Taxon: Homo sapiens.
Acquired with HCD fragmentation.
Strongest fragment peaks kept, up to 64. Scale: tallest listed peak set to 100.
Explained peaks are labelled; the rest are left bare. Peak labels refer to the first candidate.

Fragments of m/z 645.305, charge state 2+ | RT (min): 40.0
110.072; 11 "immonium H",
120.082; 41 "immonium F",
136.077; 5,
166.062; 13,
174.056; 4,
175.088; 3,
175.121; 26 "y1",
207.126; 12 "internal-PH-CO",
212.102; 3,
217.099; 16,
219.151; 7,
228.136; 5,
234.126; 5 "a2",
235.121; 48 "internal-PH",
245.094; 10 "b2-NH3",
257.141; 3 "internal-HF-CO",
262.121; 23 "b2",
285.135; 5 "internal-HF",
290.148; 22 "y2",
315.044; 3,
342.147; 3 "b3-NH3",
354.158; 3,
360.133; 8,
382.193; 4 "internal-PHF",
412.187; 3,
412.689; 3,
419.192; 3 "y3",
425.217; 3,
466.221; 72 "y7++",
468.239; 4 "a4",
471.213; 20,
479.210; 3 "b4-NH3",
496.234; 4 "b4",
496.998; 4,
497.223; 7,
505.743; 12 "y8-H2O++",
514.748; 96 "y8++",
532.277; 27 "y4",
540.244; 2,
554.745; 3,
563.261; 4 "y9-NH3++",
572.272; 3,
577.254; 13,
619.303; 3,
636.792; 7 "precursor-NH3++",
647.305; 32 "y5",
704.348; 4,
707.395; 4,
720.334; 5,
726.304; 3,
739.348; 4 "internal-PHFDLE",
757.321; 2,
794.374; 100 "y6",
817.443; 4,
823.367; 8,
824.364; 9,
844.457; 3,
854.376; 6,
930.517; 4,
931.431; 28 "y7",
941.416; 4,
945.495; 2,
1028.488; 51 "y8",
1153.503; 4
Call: FNPHFDLEDR - secure
Mods: none; Formula: C58H80N16O18; Calculated monoisotopic mass: 1288.5836 Da; Matched intensity: 77%; Protein: Neuropilin-1 (NRP1, O14786); Residues: 71-80; Precursor neutral mass: 1288.595 Da; Residues whose order the peaks leave open: F1-N2